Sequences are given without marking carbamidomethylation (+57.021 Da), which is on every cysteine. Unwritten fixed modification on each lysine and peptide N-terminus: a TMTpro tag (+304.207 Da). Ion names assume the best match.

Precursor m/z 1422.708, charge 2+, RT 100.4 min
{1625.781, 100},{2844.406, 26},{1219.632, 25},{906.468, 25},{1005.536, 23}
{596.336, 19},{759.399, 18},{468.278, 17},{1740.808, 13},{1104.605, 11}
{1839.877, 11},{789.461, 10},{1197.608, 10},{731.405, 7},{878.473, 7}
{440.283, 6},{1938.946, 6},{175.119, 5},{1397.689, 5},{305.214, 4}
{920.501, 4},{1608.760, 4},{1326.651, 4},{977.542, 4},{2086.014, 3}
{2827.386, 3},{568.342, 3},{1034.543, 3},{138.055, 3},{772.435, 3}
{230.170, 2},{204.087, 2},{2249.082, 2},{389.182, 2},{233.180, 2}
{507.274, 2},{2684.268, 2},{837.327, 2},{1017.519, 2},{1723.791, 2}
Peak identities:
| m/z | ion |
|---|---|
| 175.119 | y1 |
| 789.461 | y6 |
| 920.501 | y7 |
| 1034.543 | y8 |
| 1197.608 | y9 |
| 1326.651 | y10 |
| 1397.689 | y11 |
| 1625.781 | y13 |
| 1740.808 | y14 |
| 1839.877 | y15 |
| 1938.946 | y16 |
| 2086.014 | y17 |
| 2249.082 | y18 |
| 468.278 | b1 |
| 596.336 | b2 |
| 759.399 | b3 |
| 906.468 | b4 |
| 1005.536 | b5 |
| 1104.605 | b6 |
| 1219.632 | b7 |
| 772.435 | y6-NH3 |
| 1017.519 | y8-NH3 |
| 1608.760 | y13-NH3 |
| 1723.791 | y14-NH3 |
| 440.283 | a1 |
| 568.342 | a2 |
| 731.405 | a3 |
| 878.473 | a4 |
| 977.542 | a5 |
| 2844.406 | parent |
| 389.182 | internal PQY |
| 305.214 | intact tag |
ID: YQYFVVDPMAEYNMPQYILR (0.99)
Molecular formula: C127[13C]7H195N27[15N]2O35S2; Monoisotopic mass: 2843.3987 Da; Matched intensity: 96%; Cleavages seen: 14 of 19

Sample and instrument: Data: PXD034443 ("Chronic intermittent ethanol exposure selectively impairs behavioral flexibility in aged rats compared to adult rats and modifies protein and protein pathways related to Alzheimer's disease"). Source species: Rattus norvegicus. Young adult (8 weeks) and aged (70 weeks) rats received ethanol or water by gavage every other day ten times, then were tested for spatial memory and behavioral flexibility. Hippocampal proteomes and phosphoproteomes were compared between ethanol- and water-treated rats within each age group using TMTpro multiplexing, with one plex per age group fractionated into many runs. Experimental condition: material: hippocampus; time: aged (70 weeks old at start); tmt mix: ethanol gavage and water gavage rats; fraction: 8. The enzyme used for digestion was trypsin. The measurements were made on Q Exactive HF.